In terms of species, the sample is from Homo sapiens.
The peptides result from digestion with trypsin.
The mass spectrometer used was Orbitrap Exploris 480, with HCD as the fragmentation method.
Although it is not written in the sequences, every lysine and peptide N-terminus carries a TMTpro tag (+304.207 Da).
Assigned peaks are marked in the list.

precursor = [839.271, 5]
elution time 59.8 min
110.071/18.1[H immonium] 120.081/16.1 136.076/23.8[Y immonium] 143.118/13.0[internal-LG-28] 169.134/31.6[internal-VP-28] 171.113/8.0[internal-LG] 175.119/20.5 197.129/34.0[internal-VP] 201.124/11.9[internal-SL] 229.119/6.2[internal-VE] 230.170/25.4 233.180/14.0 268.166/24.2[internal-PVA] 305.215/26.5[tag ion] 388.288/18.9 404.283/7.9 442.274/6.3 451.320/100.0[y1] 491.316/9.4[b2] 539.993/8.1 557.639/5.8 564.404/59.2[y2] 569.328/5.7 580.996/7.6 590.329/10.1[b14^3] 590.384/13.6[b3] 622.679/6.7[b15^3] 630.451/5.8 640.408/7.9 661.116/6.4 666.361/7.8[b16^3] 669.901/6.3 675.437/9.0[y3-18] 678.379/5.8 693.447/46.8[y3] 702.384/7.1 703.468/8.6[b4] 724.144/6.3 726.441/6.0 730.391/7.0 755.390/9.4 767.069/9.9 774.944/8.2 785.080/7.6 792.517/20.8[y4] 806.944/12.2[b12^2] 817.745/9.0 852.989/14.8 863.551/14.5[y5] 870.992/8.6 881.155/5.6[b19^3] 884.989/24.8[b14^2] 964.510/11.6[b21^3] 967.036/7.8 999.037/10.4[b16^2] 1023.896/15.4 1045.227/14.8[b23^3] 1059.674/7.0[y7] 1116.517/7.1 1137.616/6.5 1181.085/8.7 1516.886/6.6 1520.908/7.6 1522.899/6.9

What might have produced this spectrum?
SVVLM(+15.99)SHLGRPDGVPMPDKYSLEPVAVELK, high

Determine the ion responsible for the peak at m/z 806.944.
mz=806.944; ion=b12^2; description=the first 12 residues (SVVLMSHLGRPD), charge 2+

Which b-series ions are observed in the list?
b2, b3, b4, b12, b14, b15, b16, b19, b21 and b23.